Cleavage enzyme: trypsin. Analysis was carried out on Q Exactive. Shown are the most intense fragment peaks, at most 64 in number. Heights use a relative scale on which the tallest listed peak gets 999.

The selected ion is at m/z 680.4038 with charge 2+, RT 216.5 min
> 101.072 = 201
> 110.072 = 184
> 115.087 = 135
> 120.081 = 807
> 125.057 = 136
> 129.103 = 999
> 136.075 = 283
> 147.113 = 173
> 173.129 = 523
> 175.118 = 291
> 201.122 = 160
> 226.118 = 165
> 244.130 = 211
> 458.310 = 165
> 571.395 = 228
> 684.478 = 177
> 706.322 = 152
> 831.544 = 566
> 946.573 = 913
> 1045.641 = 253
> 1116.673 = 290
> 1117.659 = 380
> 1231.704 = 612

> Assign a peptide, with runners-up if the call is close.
{"KDAVDFLIGLLR": "99%"}

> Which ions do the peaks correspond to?
immonium F (120.081); y1 (175.118); b2-H2O (226.118); b2 (244.130); y4 (458.310); y5 (571.395); y6 (684.478); y7 (831.544); y8 (946.573); y9 (1045.641); y10 (1116.673); y11 (1231.704)

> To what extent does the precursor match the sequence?
The error is +0.6 ppm, given a calculated m/z of 680.4034.

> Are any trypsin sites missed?
1 found, after K1.

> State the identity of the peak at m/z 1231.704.
Ion y11 is the peak at m/z 1231.704: the last 11 residues (DAVDFLIGLLR), charge 1+.

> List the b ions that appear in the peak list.
b2.